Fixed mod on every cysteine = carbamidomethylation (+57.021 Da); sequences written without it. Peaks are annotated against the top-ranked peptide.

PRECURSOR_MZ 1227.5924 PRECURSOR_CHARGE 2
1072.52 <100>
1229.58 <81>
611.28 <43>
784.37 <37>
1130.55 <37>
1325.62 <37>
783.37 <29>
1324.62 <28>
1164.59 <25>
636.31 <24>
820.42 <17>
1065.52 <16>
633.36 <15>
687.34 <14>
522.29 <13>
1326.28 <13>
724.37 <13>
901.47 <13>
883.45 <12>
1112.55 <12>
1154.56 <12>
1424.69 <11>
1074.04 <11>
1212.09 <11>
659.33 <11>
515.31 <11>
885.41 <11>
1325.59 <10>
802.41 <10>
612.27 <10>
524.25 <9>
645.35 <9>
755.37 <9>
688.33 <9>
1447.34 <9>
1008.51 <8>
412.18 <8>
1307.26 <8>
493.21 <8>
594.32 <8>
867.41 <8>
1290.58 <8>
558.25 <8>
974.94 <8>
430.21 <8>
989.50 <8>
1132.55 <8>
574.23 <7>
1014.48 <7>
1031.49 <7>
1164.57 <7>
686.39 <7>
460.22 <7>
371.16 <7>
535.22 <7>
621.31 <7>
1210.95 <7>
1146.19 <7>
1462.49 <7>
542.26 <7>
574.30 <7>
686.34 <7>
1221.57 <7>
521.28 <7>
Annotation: y4 524.25, y5 +S 611.28, y6 +I 724.37, y10 1164.59, y11 +C 1324.62, y18++ 1072.52, b5 636.31, b6 +F 783.37, b8 +TF 1031.49, b9 +V 1130.55, b10 +C 1290.58, y7-NH3 820.42, b9-H2O 1112.55, a6 755.37, y11 isotope 1325.62
Proposed peptide: FYPLDFTFVCPTEIISFSDR
Estimated probability: 0.99
Monoisotopic mass: 2453.1613 Da; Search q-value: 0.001; Observed mass: 2453.170 Da; Peptide ends: one end was not made by the enzyme; Order taken from the database: F1-Y2, P3-D5, T7-F8, P11-I14, F17-R20

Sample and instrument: Sample from Adineta vaga. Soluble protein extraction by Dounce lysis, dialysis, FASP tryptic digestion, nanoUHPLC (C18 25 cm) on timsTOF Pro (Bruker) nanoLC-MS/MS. Sample details: material: whole animal soluble protein extract. Protease: trypsin. Source instrument: timsTOF Pro.